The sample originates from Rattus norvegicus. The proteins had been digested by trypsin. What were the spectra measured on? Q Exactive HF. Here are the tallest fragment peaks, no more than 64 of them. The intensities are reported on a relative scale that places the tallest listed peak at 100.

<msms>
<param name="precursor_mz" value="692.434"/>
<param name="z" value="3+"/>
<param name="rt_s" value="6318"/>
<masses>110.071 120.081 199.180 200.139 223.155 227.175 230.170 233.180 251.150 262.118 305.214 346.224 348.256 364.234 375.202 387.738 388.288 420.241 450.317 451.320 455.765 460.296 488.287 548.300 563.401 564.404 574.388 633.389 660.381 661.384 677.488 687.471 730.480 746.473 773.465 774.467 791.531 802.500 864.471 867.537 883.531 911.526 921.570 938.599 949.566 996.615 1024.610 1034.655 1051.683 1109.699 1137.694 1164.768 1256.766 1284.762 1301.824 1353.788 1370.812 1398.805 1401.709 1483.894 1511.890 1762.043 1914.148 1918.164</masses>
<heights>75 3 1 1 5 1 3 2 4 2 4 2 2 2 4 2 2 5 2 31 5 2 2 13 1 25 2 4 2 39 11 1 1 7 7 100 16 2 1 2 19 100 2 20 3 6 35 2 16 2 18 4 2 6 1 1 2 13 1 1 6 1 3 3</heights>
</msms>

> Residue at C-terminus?
Lysine (K).

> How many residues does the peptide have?
12 residues in total.

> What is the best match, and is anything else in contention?
(tmtpro)-DQLLHILFNLIK(tmtpro)
Estimated probability: 0.99

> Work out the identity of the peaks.
ion	m/z
b5	911.526
b4	774.467
imm H	110.071
b3	661.384
b6	1024.610
y1	451.320
y2	564.404
y5	938.599
a5	883.531
b7	1137.694
y4	791.531
y6	1051.683
b2	548.300
b9	1398.805
y3	677.488
a4	746.473
b10	1511.890
a6	996.615
b8	1284.762
b1	420.241
internal LH-CO	223.155
a3	633.389
internal LH	251.150
internal LFN	375.202
y7	1164.768
tag ion	305.214
imm F	120.081
a9	1370.812
internal LLH	364.234
internal ILFN	488.287
y5-NH3	921.570
a7	1109.699
internal FN	262.118
y6-NH3	1034.655
a8	1256.766
internal LL-CO	199.180
y8	1301.824
internal LL	227.175
a10	1483.894

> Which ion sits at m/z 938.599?
The ion observed at m/z 938.599 is y5. It represents the last 5 residues (FNLIK), charge 1+.

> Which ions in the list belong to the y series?
y1, y2, y3, y4, y5, y6, y7 and y8.